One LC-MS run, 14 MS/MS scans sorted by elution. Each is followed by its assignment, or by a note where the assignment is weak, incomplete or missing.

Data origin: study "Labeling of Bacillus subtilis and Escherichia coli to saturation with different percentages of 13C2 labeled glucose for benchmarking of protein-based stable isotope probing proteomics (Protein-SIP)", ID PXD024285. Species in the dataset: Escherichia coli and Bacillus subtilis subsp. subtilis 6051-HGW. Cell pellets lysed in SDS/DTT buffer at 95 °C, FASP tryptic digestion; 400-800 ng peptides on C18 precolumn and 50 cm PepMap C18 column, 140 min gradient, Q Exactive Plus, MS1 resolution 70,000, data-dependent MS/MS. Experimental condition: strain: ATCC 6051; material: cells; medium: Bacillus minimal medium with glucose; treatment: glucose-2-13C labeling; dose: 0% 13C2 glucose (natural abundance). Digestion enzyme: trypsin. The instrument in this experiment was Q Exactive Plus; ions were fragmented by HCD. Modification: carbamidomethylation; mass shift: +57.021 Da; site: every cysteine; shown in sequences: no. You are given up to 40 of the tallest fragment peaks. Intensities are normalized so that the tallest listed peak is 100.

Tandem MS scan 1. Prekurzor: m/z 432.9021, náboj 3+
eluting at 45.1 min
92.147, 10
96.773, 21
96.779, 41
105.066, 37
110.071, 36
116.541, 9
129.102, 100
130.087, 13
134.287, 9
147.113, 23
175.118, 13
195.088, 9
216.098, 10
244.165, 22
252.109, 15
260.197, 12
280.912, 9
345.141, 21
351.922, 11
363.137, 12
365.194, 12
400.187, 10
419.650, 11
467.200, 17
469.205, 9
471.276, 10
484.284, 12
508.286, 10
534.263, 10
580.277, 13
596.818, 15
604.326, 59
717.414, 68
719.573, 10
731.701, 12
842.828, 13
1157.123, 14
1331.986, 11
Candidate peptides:
#1 SQNHILSEQLK (very strong, 99%)
Mass error: +0.9 ppm
Source protein: Septation ring formation regulator EzrA (ezrA, O34894)
Fragment ions:
92.147, 10 = none
96.773, 21 = none
96.779, 41 = none
105.066, 37 = none
110.071, 36 = imm(H)
116.541, 9 = none
129.102, 100 = y1-H2O
130.087, 13 = y1-NH3
134.287, 9 = none
147.113, 23 = y1
175.118, 13 = none
195.088, 9 = none
216.098, 10 = b2
244.165, 22 = none
252.109, 15 = none
260.197, 12 = y2
280.912, 9 = none
345.141, 21 = SEQ internal
351.922, 11 = none
363.137, 12 = none
365.194, 12 = NHI internal
400.187, 10 = none
419.650, 11 = none
467.200, 17 = b4
469.205, 9 = none
471.276, 10 = none
484.284, 12 = y8++
508.286, 10 = none
534.263, 10 = none
580.277, 13 = b5
596.818, 15 = y10-NH3++
604.326, 59 = y5
717.414, 68 = y6
719.573, 10 = none
731.701, 12 = none
842.828, 13 = none
1157.123, 14 = none
1331.986, 11 = none

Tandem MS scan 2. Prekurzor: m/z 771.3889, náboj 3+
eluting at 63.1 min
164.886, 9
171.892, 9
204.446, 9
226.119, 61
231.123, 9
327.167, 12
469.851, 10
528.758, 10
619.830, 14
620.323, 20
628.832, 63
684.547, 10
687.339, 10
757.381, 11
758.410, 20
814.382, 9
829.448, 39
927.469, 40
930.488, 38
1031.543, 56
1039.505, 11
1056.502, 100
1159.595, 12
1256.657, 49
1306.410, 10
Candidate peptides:
#1 KHQYEAGLEPQTTAYTFTVK (strong, 90%)
Mass error: -1.6 ppm
Source protein: D-alanine aminotransferase (dat, O07597)
Fragment ions:
164.886, 9 = none
171.892, 9 = none
204.446, 9 = none
226.119, 61 = PQ internal
231.123, 9 = none
327.167, 12 = PQT internal
469.851, 10 = none
528.758, 10 = b9++
619.830, 14 = y11-H2O++
620.323, 20 = y11-NH3++
628.832, 63 = y11++
684.547, 10 = none
687.339, 10 = none
757.381, 11 = none
758.410, 20 = y6
814.382, 9 = b7
829.448, 39 = y7
927.469, 40 = b8
930.488, 38 = y8
1031.543, 56 = y9
1039.505, 11 = none
1056.502, 100 = b9
1159.595, 12 = y10
1256.657, 49 = y11
1306.410, 10 = none

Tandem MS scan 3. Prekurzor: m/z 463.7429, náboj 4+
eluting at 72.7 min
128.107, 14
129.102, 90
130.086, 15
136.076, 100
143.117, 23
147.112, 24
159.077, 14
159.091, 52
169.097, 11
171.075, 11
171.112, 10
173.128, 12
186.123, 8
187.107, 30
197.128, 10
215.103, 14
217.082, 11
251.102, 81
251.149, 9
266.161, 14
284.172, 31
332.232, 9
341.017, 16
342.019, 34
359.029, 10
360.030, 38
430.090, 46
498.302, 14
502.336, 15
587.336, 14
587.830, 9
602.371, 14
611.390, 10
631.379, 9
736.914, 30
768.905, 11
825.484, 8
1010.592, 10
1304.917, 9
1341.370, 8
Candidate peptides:
#1 VTDADIKEYWEGLKGK (strong, 90%)
Mass error: +0.6 ppm
Source protein: Foldase protein PrsA (prsA, P24327)
Fragment ions:
128.107, 14 = none
129.102, 90 = y1-H2O
130.086, 15 = y1-NH3
136.076, 100 = imm(Y)
143.117, 23 = none
147.112, 24 = y1
159.077, 14 = none
159.091, 52 = imm(W)
169.097, 11 = none
171.075, 11 = none
171.112, 10 = none
173.128, 12 = a2
186.123, 8 = y2-H2O
187.107, 30 = y2-NH3
197.128, 10 = none
215.103, 14 = none
217.082, 11 = none
251.102, 81 = none
251.149, 9 = none
266.161, 14 = none
284.172, 31 = none
332.232, 9 = y3
341.017, 16 = none
342.019, 34 = none
359.029, 10 = none
360.030, 38 = none
430.090, 46 = none
498.302, 14 = none
502.336, 15 = y5
587.336, 14 = none
587.830, 9 = none
602.371, 14 = none
611.390, 10 = none
631.379, 9 = y6
736.914, 30 = none
768.905, 11 = y13++
825.484, 8 = none
1010.592, 10 = none
1304.917, 9 = none
1341.370, 8 = none

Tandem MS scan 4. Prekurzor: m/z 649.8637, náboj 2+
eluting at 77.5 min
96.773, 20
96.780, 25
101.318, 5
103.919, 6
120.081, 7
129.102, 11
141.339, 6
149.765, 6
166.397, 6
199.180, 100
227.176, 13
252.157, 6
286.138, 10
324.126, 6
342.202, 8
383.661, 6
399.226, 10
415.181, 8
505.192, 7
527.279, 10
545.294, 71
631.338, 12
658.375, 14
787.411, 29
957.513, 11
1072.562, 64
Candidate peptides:
#1 IIDGLEIPATEK (very strong, 99%)
Mass error: -0.1 ppm
Source protein: ABC transporter guanosine-binding protein NupN (nupN, O05252)
Fragment ions:
96.773, 20 = none
96.780, 25 = none
101.318, 5 = none
103.919, 6 = none
120.081, 7 = none
129.102, 11 = y1-H2O
141.339, 6 = none
149.765, 6 = none
166.397, 6 = none
199.180, 100 = a2
227.176, 13 = b2
252.157, 6 = none
286.138, 10 = IDG internal
324.126, 6 = none
342.202, 8 = b3
383.661, 6 = none
399.226, 10 = b4
415.181, 8 = DGLE internal
505.192, 7 = none
527.279, 10 = y5-H2O
545.294, 71 = y5
631.338, 12 = none
658.375, 14 = y6
787.411, 29 = y7
957.513, 11 = y9
1072.562, 64 = y10

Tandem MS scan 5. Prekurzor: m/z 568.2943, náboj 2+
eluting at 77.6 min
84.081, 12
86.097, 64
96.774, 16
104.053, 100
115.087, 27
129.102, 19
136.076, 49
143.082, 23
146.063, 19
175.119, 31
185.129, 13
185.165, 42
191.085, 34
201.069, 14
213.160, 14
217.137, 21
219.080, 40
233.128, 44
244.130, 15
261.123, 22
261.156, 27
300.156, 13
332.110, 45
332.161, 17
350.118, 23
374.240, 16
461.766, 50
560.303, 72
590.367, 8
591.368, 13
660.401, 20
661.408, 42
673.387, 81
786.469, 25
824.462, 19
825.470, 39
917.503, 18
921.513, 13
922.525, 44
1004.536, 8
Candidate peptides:
#1 MSMLIGELNK (very strong, 99%)
Mass error: -3.2 ppm
Source protein: UPF0342 protein YheA (yheA, O07542)
Fragment ions:
84.081, 12 = imm(K-NH3)
86.097, 64 = imm(L/I)
96.774, 16 = none
104.053, 100 = imm(M)
115.087, 27 = none
129.102, 19 = y1-H2O
136.076, 49 = none
143.082, 23 = none
146.063, 19 = none
175.119, 31 = none
185.129, 13 = none
185.165, 42 = none
191.085, 34 = a2
201.069, 14 = b2-H2O
213.160, 14 = none
217.137, 21 = none
219.080, 40 = b2
233.128, 44 = none
244.130, 15 = y2-NH3
261.123, 22 = none
261.156, 27 = y2
300.156, 13 = IGE internal
332.110, 45 = b3-H2O
332.161, 17 = SML internal
350.118, 23 = b3
374.240, 16 = y3
461.766, 50 = none
560.303, 72 = y5
590.367, 8 = none
591.368, 13 = none
660.401, 20 = none
661.408, 42 = none
673.387, 81 = y6
786.469, 25 = y7
824.462, 19 = none
825.470, 39 = none
917.503, 18 = y8
921.513, 13 = none
922.525, 44 = none
1004.536, 8 = y9

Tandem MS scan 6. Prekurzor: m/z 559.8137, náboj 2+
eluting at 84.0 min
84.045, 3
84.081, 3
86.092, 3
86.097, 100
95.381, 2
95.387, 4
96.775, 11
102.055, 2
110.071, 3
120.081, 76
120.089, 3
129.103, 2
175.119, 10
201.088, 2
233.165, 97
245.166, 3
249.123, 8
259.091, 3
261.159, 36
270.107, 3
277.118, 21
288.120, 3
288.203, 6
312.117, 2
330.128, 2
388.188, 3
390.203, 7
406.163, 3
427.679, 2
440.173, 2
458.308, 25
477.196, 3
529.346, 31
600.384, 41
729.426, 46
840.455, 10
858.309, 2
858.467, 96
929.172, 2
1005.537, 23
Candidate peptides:
#1 IFEEAAGLLR (very strong, 99%)
Mass error: -0.3 ppm
Source protein: ATP phosphoribosyltransferase (hisG, O34520)
Fragment ions:
84.045, 3 = imm(E-H2O)
84.081, 3 = none
86.092, 3 = none
86.097, 100 = imm(L/I)
95.381, 2 = none
95.387, 4 = none
96.775, 11 = none
102.055, 2 = imm(E)
110.071, 3 = none
120.081, 76 = imm(F)
120.089, 3 = none
129.103, 2 = none
175.119, 10 = y1
201.088, 2 = EA internal
233.165, 97 = a2
245.166, 3 = none
249.123, 8 = FE-CO internal
259.091, 3 = EE internal
261.159, 36 = b2
270.107, 3 = none
277.118, 21 = FE internal
288.120, 3 = none
288.203, 6 = y2
312.117, 2 = EEA-H2O internal
330.128, 2 = EEA internal
388.188, 3 = none
390.203, 7 = b3
406.163, 3 = FEE internal
427.679, 2 = none
440.173, 2 = none
458.308, 25 = y4
477.196, 3 = FEEA internal
529.346, 31 = y5
600.384, 41 = y6
729.426, 46 = y7
840.455, 10 = y8-H2O
858.309, 2 = none
858.467, 96 = y8
929.172, 2 = none
1005.537, 23 = y9

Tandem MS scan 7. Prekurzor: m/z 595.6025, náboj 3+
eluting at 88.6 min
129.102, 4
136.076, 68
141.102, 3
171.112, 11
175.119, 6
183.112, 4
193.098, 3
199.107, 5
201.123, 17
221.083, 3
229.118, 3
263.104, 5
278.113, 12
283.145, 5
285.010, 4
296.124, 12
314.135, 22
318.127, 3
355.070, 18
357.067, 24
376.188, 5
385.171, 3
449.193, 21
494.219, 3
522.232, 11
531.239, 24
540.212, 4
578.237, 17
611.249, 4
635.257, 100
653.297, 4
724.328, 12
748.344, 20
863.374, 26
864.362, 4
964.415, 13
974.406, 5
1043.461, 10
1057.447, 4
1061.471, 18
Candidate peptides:
#1 GGYFDLAPTDLGENCR (very strong, 99%)
Mass error: +1.2 ppm
Source protein: Glutamine synthetase (glnA, P12425)
Fragment ions:
129.102, 4 = none
136.076, 68 = imm(Y)
141.102, 3 = none
171.112, 11 = LG internal
175.119, 6 = y1
183.112, 4 = none
193.098, 3 = none
199.107, 5 = PT internal
201.123, 17 = DL-CO internal
221.083, 3 = none
229.118, 3 = DL internal
263.104, 5 = FD internal
278.113, 12 = b3
283.145, 5 = none
285.010, 4 = none
296.124, 12 = PTD-H2O internal
314.135, 22 = PTD internal
318.127, 3 = y5++
355.070, 18 = none
357.067, 24 = none
376.188, 5 = FDL internal
385.171, 3 = APTD internal
449.193, 21 = y3
494.219, 3 = none
522.232, 11 = y9-H2O++
531.239, 24 = y9++
540.212, 4 = b5
578.237, 17 = y4
611.249, 4 = none
635.257, 100 = y5
653.297, 4 = b6
724.328, 12 = b7
748.344, 20 = y6
863.374, 26 = y7
864.362, 4 = none
964.415, 13 = y8
974.406, 5 = none
1043.461, 10 = y9-H2O
1057.447, 4 = none
1061.471, 18 = y9

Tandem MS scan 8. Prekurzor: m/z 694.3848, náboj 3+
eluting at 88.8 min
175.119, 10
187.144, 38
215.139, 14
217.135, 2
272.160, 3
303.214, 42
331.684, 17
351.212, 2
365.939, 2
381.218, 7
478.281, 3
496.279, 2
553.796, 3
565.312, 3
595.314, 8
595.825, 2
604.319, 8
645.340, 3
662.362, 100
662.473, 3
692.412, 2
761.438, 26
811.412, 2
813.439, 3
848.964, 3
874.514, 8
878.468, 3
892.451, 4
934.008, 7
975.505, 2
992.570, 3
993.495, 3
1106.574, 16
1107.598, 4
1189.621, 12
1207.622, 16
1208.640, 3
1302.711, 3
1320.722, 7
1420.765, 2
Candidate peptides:
#1 TIGLAHVADLDTIVPFDKR (very strong, 99%)
Mass error: +0.4 ppm
Source protein: Methylthioribose kinase (mtnK, O31663)
Fragment ions:
175.119, 10 = y1
187.144, 38 = a2
215.139, 14 = b2
217.135, 2 = none
272.160, 3 = b3
303.214, 42 = y2
331.684, 17 = y5++
351.212, 2 = none
365.939, 2 = none
381.218, 7 = y6++
478.281, 3 = none
496.279, 2 = b10++
553.796, 3 = b11++
565.312, 3 = y4
595.314, 8 = b12-H2O++
595.825, 2 = none
604.319, 8 = b12++
645.340, 3 = y5-NH3
662.362, 100 = y5
662.473, 3 = none
692.412, 2 = b7
761.438, 26 = y6
811.412, 2 = none
813.439, 3 = y14++
848.964, 3 = y15++
874.514, 8 = y7
878.468, 3 = b9
892.451, 4 = none
934.008, 7 = y17++
975.505, 2 = none
992.570, 3 = none
993.495, 3 = none
1106.574, 16 = b11
1107.598, 4 = none
1189.621, 12 = b12-H2O
1207.622, 16 = b12
1208.640, 3 = none
1302.711, 3 = b13-H2O
1320.722, 7 = b13
1420.765, 2 = none

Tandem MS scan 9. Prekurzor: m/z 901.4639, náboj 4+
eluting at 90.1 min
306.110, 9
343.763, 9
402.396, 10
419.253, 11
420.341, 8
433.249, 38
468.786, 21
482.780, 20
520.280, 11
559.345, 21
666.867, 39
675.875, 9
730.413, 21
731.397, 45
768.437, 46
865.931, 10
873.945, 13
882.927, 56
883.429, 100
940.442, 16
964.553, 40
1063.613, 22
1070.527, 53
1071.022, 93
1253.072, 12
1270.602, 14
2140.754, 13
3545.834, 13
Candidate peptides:
#1 VANQLKNPVVGETIFIDPGHGDQDSGAIGNGLLEK (strong, 90%)
Mass error: -3.1 ppm
Source protein: N-acetylmuramoyl-L-alanine amidase LytC (lytC, Q02114)
Fragment ions:
306.110, 9 = none
343.763, 9 = none
402.396, 10 = none
419.253, 11 = none
420.341, 8 = none
433.249, 38 = b8++
468.786, 21 = none
482.780, 20 = b9++
520.280, 11 = none
559.345, 21 = y5
666.867, 39 = b13-H2O++
675.875, 9 = b13++
730.413, 21 = y7
731.397, 45 = none
768.437, 46 = b7
865.931, 10 = none
873.945, 13 = none
882.927, 56 = y18++
883.429, 100 = y18++ M+1
940.442, 16 = y19++
964.553, 40 = b9
1063.613, 22 = b10
1070.527, 53 = y21++
1071.022, 93 = y21++ M+1
1253.072, 12 = none
1270.602, 14 = y25++
2140.754, 13 = none
3545.834, 13 = none

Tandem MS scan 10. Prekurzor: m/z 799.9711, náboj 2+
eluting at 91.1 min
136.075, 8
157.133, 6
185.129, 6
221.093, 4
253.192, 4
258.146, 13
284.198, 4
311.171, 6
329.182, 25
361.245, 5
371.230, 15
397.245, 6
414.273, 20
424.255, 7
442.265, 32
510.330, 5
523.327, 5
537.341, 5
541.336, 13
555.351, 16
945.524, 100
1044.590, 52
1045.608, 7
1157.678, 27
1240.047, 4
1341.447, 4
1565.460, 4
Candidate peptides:
#1 ALSGLIVPTEGSITIK (strong, 90%)
Mass error: -0.9 ppm
Source protein: Uncharacterized ABC transporter ATP-binding protein YybJ (yybJ, P37494)
Fragment ions:
136.075, 8 = none
157.133, 6 = a2
185.129, 6 = b2
221.093, 4 = none
253.192, 4 = none
258.146, 13 = LSG internal
284.198, 4 = GLI internal
311.171, 6 = b4-H2O
329.182, 25 = b4
361.245, 5 = y3
371.230, 15 = LSGL internal
397.245, 6 = none
414.273, 20 = a5
424.255, 7 = b5-H2O
442.265, 32 = b5
510.330, 5 = none
523.327, 5 = none
537.341, 5 = b6-H2O
541.336, 13 = none
555.351, 16 = b6
945.524, 100 = y9
1044.590, 52 = y10
1045.608, 7 = none
1157.678, 27 = y11
1240.047, 4 = none
1341.447, 4 = none
1565.460, 4 = none

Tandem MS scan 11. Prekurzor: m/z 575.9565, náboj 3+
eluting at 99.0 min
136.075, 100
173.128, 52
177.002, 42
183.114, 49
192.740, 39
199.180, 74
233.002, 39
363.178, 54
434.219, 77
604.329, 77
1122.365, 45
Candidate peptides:
#1 LIVDLM[Oxidation]YEEGLAGMR (weak, 60%)
Fragment ions:
136.075, 100 = imm(Y)
173.128, 52 = none
177.002, 42 = none
183.114, 49 = none
192.740, 39 = none
199.180, 74 = a2
233.002, 39 = none
363.178, 54 = y3
434.219, 77 = y4
604.329, 77 = y6
1122.365, 45 = none

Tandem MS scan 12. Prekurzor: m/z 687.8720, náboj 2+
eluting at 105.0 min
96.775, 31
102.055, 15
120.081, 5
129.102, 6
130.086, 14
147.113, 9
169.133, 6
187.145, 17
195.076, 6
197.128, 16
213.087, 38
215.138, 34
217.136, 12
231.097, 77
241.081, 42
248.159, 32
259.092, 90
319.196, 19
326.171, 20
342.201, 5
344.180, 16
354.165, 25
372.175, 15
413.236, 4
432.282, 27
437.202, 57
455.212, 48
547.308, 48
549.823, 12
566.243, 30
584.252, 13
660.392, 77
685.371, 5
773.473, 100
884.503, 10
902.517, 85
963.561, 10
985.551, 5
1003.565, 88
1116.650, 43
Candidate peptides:
#1 EELTELLDLATK (very strong, 99%)
Mass error: +0.3 ppm
Source protein: Putative NAD(P)H nitroreductase YodC (yodC, P81102)
Fragment ions:
96.775, 31 = none
102.055, 15 = a1
120.081, 5 = none
129.102, 6 = y1-H2O
130.086, 14 = y1-NH3
147.113, 9 = y1
169.133, 6 = none
187.145, 17 = LT-CO internal
195.076, 6 = none
197.128, 16 = LT-H2O internal
213.087, 38 = none
215.138, 34 = LT internal
217.136, 12 = none
231.097, 77 = a2
241.081, 42 = b2-H2O
248.159, 32 = y2
259.092, 90 = b2
319.196, 19 = y3
326.171, 20 = none
342.201, 5 = LLD internal
344.180, 16 = a3
354.165, 25 = b3-H2O
372.175, 15 = b3
413.236, 4 = LDLA internal
432.282, 27 = y4
437.202, 57 = none
455.212, 48 = b4-H2O
547.308, 48 = y5
549.823, 12 = y10-H2O++
566.243, 30 = none
584.252, 13 = b5-H2O
660.392, 77 = y6
685.371, 5 = none
773.473, 100 = y7
884.503, 10 = y8-H2O
902.517, 85 = y8
963.561, 10 = none
985.551, 5 = y9-H2O
1003.565, 88 = y9
1116.650, 43 = y10

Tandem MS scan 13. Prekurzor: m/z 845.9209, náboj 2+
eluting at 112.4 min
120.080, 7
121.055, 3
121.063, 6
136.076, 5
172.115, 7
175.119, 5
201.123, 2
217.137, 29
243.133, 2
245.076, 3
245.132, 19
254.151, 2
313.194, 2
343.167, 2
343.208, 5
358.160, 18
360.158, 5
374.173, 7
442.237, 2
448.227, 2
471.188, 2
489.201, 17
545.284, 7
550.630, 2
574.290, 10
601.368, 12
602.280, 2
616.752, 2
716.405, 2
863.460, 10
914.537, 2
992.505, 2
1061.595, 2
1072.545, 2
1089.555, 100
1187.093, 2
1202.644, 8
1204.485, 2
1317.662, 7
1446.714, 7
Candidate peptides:
#1 MLEDLPEFDALLER (very strong, 99%)
Mass error: -0.7 ppm
Source protein: Carboxypeptidase 1 (ypwA, P50848)
Fragment ions:
120.080, 7 = imm(F)
121.055, 3 = none
121.063, 6 = none
136.076, 5 = none
172.115, 7 = none
175.119, 5 = y1
201.123, 2 = none
217.137, 29 = a2
243.133, 2 = LE internal
245.076, 3 = ED internal
245.132, 19 = b2
254.151, 2 = none
313.194, 2 = none
343.167, 2 = none
343.208, 5 = none
358.160, 18 = LED internal
360.158, 5 = none
374.173, 7 = b3
442.237, 2 = none
448.227, 2 = none
471.188, 2 = b4-H2O
489.201, 17 = b4
545.284, 7 = y9++
550.630, 2 = none
574.290, 10 = a5
601.368, 12 = y5
602.280, 2 = b5
616.752, 2 = none
716.405, 2 = y6
863.460, 10 = y7
914.537, 2 = none
992.505, 2 = y8
1061.595, 2 = none
1072.545, 2 = y9-NH3
1089.555, 100 = y9
1187.093, 2 = none
1202.644, 8 = y10
1204.485, 2 = none
1317.662, 7 = y11
1446.714, 7 = y12

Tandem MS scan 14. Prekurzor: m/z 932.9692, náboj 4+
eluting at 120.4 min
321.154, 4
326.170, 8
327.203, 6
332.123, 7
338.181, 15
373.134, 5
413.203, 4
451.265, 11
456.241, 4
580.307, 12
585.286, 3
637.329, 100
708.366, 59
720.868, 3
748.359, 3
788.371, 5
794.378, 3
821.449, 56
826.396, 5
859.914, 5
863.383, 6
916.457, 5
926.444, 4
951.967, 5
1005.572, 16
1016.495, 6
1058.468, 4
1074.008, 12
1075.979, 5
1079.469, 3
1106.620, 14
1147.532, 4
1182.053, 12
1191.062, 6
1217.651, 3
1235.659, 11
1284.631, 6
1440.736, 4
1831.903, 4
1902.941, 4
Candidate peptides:
#1 IVNEETNEELIRYDLAEDFSIETAIIAGELYR (very strong, 99%)
Mass error: +0.2 ppm
Source protein: General stress protein 16U (yceD, P80875)
Fragment ions:
321.154, 4 = y2-NH3
326.170, 8 = none
327.203, 6 = b3
332.123, 7 = none
338.181, 15 = y2
373.134, 5 = NEE internal
413.203, 4 = none
451.265, 11 = y3
456.241, 4 = b4
580.307, 12 = y4
585.286, 3 = b5
637.329, 100 = y5
708.366, 59 = y6
720.868, 3 = b12++
748.359, 3 = none
788.371, 5 = none
794.378, 3 = none
821.449, 56 = y7
826.396, 5 = none
859.914, 5 = b14++
863.383, 6 = none
916.457, 5 = b15++
926.444, 4 = none
951.967, 5 = b16++
1005.572, 16 = y9
1016.495, 6 = b17++
1058.468, 4 = b9
1074.008, 12 = b18++
1075.979, 5 = none
1079.469, 3 = none
1106.620, 14 = y10
1147.532, 4 = b19++
1182.053, 12 = b20-H2O++
1191.062, 6 = b20++
1217.651, 3 = y11-H2O
1235.659, 11 = y11
1284.631, 6 = b11
1440.736, 4 = b12
1831.903, 4 = b15
1902.941, 4 = b16